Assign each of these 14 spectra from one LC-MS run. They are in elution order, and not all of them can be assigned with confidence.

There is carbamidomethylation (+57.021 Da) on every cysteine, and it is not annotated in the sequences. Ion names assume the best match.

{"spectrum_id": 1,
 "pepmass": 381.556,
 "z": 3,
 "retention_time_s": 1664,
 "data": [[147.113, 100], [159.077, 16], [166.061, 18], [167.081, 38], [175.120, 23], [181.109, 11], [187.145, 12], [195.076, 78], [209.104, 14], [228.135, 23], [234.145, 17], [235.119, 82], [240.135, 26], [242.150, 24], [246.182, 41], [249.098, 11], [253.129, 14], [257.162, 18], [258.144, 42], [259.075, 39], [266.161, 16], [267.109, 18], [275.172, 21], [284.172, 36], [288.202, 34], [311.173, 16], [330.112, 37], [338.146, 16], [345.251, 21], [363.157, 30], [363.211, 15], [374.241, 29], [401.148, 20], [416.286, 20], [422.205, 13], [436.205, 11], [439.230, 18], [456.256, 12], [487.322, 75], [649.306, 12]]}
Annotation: y1 (147.113), y2 (275.172), y3 (374.241), y4 (487.322), b2 (258.144), y2-H2O (257.162), b2-H2O (240.135), b3-H2O (311.173), b4-H2O (439.230), KAQQ internal (456.256)
Best match: EKAQQALVQK
Confidence: confident, 99%
Other contenders: none close

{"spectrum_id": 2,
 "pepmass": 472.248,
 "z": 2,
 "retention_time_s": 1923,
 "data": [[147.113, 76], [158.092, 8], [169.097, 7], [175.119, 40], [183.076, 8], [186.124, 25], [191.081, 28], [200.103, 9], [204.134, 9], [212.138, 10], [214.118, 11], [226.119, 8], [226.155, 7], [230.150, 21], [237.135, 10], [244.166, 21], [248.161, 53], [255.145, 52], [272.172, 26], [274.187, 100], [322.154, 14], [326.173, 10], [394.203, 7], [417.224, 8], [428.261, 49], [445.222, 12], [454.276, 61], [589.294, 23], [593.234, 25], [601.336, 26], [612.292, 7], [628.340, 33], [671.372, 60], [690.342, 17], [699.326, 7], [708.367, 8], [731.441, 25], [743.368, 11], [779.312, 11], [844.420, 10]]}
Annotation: y1 (175.119), y2 (272.172), y5 (589.294), y6 (690.342), y7++ (394.203), y8 (844.420), y1-NH3 (158.092), y2-NH3 (255.145), a3 (226.155)
Best match: VGPTSETPR
Confidence: confident, 99%
Other contenders: none close

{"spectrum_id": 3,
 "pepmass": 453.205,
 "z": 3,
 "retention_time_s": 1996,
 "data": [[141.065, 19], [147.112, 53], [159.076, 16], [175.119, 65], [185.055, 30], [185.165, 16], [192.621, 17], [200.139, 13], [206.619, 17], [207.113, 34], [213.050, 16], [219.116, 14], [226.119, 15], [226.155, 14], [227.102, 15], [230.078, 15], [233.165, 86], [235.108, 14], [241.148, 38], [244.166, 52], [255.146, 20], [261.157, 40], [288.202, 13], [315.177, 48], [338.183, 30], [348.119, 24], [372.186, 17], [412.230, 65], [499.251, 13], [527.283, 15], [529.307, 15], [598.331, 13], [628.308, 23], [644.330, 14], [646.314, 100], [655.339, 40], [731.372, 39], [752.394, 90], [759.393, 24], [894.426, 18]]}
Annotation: y1 (147.112), y4 (529.307), y5 (644.330), y6 (731.372), y7 (894.426), b2 (230.078), b2-NH3 (213.050)
Best match: DNYAYSDRPEK
Confidence: fairly confident, 90%
Other contenders: none close

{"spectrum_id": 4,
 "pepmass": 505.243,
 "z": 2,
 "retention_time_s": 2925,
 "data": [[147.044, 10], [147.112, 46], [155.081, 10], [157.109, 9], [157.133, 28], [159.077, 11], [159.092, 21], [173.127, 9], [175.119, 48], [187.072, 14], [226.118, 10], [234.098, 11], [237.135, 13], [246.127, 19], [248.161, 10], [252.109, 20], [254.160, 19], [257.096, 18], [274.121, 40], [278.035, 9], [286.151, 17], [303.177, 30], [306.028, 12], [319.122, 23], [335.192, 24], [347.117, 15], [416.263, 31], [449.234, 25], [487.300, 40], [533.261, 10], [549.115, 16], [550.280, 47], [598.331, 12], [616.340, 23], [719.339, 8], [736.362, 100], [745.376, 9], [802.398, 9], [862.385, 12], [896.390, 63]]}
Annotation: y1 (147.112), y2 (248.161), y3 (335.192), y4 (449.234), y5 (550.280), y6 (736.362), y7 (896.390), b2 (274.121), y6-NH3 (719.339), a2 (246.127), CW-CO internal (319.122), CW internal (347.117), imm W (159.092)
Best match: ICWTNSTK
Confidence: confident, 99%
Other contenders: none close

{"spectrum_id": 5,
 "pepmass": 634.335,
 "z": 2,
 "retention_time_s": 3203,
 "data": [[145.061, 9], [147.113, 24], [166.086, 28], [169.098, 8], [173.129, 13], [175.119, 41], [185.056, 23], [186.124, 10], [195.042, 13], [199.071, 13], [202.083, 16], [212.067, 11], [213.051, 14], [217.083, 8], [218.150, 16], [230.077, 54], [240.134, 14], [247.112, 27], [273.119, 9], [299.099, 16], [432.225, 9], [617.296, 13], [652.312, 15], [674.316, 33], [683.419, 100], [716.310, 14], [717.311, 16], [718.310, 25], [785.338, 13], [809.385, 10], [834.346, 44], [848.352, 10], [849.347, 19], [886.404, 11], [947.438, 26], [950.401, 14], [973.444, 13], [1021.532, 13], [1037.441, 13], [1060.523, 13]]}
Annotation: y1 (175.119), y6 (683.419)
Best match: (-17.03)-QESEKPLQVAR
Confidence: tentative, 60%
Other contenders: none of these - tentative, 40%

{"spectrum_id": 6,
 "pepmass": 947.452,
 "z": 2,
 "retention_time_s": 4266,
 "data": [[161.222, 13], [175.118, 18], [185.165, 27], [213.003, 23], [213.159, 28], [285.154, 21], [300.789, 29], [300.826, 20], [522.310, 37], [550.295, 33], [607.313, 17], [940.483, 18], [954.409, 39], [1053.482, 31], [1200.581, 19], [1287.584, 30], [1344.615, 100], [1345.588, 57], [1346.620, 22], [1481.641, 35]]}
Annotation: y1 (175.118), y8 (954.409), y9 (1053.482), y11 (1287.584), y12 (1344.615), y13 (1481.641), b2 (213.159), b5 (550.295), b6 (607.313), b9 (940.483), a2 (185.165)
Best match: LVEAHGSFVSATCTVCR
Confidence: fairly confident, 90%
Other contenders: none close

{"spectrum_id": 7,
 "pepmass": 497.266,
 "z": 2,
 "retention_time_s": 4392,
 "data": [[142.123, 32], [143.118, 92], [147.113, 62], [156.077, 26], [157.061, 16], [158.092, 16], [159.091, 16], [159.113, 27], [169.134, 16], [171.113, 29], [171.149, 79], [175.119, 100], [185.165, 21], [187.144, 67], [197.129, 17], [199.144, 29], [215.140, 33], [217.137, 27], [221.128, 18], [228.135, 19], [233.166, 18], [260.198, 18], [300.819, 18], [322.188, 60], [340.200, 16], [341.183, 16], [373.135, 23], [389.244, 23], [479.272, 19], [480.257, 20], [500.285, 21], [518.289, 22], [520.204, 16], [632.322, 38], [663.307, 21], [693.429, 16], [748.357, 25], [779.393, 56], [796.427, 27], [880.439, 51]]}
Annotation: y1 (147.113), y2 (260.198), y3 (389.244), y4 (518.289), y5 (632.322), y6 (779.393), y7 (880.439), b2 (215.140), b2-H2O (197.129), a2 (187.144), NEE internal (373.135), FNEE internal (520.204)
Best match: LTFNEEIK
Confidence: confident, 99%
Other contenders: none close

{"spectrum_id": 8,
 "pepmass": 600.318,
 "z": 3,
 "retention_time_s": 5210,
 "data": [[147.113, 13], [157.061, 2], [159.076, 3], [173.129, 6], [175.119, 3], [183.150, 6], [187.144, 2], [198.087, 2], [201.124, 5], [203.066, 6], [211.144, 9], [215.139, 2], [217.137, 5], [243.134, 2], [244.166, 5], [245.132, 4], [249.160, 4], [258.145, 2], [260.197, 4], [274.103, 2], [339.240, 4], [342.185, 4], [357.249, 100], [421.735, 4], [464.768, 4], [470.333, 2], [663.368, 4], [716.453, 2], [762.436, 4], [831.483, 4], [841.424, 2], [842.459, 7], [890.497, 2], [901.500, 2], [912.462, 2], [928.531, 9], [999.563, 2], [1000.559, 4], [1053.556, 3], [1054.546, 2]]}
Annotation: y1 (147.113), y6 (663.368), y7 (762.436), y8 (890.497), y9 (1053.556)
Best match: SGNQFVLYQVTEGTKK
Confidence: fairly confident, 90%
Other contenders: none close

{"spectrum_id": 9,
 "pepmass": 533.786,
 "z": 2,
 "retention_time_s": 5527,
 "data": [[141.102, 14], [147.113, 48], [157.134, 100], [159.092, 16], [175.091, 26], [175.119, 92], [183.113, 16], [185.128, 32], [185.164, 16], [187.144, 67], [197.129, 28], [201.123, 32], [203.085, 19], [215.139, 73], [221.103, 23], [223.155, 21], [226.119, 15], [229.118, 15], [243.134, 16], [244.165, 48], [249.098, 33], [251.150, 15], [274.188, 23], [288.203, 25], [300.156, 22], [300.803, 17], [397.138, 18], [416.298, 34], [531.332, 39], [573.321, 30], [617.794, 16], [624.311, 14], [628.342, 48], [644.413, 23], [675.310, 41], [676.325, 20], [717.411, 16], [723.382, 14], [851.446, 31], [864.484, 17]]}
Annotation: y1 (147.113), y7 (717.411), y8 (864.484), b2 (203.085), a2 (175.091)
Best match: MAFGATLEVK
Confidence: fairly confident, 90%
Other contenders: none close

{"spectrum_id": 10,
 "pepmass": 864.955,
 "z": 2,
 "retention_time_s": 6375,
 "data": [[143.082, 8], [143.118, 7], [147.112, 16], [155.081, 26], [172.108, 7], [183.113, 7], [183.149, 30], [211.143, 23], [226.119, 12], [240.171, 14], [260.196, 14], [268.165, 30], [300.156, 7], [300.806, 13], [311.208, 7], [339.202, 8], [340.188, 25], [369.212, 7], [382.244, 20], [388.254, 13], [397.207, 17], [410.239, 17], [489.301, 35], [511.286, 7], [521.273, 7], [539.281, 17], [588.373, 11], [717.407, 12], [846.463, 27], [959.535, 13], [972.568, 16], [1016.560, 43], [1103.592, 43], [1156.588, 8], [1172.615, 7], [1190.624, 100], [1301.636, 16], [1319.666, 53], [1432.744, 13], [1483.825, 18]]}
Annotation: y1 (147.112), y2 (260.196), y3 (388.254), y4 (489.301), y5 (588.373), y6 (717.407), y8 (959.535), y9 (1016.560), y10 (1103.592), y11 (1190.624), y12 (1319.666), y13 (1432.744), b2 (143.082), b5 (410.239), b6 (539.281), y11-H2O (1172.615), b6-H2O (521.273), a3 (172.108), a5 (382.244), a6 (511.286), GP internal (155.081), PL-CO internal (183.149), PL internal (211.143), AGP internal (226.119), GPL internal (268.165), GIE internal (300.156), AGPL internal (339.202), PLE internal (340.188), GPLE internal (397.207)
Best match: AAGPLESSGIEEVTQLK
Confidence: confident, 99%
Other contenders: none close

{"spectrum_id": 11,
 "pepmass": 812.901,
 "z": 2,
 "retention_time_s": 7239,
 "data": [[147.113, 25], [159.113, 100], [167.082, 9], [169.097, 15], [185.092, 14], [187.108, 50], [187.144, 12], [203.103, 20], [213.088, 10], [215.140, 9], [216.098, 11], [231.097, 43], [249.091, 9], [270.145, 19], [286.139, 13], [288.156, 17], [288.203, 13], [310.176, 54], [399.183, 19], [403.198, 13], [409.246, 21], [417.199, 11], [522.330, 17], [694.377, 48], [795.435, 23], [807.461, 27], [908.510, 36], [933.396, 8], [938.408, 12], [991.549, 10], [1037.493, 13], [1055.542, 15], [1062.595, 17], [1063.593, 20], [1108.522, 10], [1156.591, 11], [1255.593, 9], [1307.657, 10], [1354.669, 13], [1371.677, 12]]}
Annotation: y1 (147.113), y8 (938.408), y9 (1037.493), y10 (1108.522), y11 (1255.593)
Best match: IAPSFAVESM(+15.99)EDALK picked at isotope +1
Confidence: leaning, 80%
Other contenders: none of these - doubtful, 20%
Another precursor seems to contribute: SVTEFNGDTITNTM(+15.99)TLGDIVYK (3+), giving b2 (187.108), b3 (288.156), y2 (310.176), y3 (409.246), b4 (417.199), y4 (522.330), y6 (694.377), y7 (807.461), y8 (908.510), y9 (1055.542), y10 (1156.591)

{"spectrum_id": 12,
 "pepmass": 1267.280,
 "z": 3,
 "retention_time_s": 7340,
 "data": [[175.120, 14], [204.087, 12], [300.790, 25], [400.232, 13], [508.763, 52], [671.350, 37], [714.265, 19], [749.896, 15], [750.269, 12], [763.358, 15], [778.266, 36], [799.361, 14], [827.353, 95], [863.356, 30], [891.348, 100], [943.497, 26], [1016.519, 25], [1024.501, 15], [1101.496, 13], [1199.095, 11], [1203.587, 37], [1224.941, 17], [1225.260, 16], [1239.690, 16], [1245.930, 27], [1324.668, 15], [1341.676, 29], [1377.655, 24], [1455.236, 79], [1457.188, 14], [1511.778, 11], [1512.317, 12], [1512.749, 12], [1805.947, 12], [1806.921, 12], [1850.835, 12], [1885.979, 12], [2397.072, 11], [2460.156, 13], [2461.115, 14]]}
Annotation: y1 (175.120), y4 (400.232), y10 (1016.519), y10++ (508.763), y13 (1341.676), y13++ (671.350), y19 (1885.979), y19++ (943.497), y24++ (1199.095), y29++ (1455.236), y30++ (1511.778), b6 (778.266), b7 (891.348), b9 (1101.496), y13-NH3 (1324.668), b6-CH4SO (714.265), b7-CH4SO (827.353), b17-CH4SO (1850.835), a6 (750.269), a7 (863.356)
Best match: VCSM(+15.99)M(+15.99)HLPLQSSPEGLDAAFVGVPLDTGTSNRPGAR
Confidence: fairly confident, 90%
Other contenders: none close

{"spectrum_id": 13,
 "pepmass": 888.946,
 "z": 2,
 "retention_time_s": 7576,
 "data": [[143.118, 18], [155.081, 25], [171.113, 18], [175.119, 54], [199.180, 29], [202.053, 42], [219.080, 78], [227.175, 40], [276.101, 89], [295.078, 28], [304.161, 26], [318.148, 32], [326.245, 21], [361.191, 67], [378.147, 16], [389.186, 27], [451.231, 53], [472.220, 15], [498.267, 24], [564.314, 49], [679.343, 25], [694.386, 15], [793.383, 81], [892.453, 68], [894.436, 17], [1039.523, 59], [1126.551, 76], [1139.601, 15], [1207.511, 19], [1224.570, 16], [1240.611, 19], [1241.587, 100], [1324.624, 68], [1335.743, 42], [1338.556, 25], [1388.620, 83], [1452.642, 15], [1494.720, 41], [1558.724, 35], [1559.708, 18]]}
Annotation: y1 (175.119), y2 (304.161), y4 (498.267), y6 (694.386), y12 (1335.743), b2 (295.078), b3-CH4SO (378.147)
Best match: M(+15.99)M(+15.99)FPVFLGQPVPPER
Confidence: fairly confident, 90%
Other contenders: none close

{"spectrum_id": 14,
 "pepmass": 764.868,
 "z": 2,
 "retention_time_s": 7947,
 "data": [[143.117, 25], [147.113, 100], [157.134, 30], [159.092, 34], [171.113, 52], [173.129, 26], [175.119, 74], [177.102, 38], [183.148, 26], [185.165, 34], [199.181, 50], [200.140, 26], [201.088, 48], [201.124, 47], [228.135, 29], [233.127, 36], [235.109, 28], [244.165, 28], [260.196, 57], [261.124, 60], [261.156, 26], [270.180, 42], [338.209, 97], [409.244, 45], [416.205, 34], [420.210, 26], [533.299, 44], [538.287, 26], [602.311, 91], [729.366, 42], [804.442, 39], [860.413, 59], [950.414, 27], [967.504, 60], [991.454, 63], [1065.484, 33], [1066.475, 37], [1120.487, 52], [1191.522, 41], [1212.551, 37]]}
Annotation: y1 (147.113), y6 (729.366), y7 (860.413), y8 (991.454), y9 (1120.487), y10 (1191.522), b3 (338.209), b4 (409.244), b5 (538.287)
Best match: (-17.03)-QLLAEMMQSHMVK
Confidence: confident, 99%
Other contenders: none close

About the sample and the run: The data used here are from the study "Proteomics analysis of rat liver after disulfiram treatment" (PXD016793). Sample organism: Rattus norvegicus. The study asks how long-term dietary disulfiram changes the liver proteome in relation to its anti-obesity effects. Male Sprague-Dawley rats were fed standard diet alone or supplemented with a low or high dose of disulfiram for 12 weeks (8 per group). Livers were analysed by label-free proteomics. Digestion protease: trypsin. The instrument in this experiment was Q Exactive; ions were fragmented by HCD.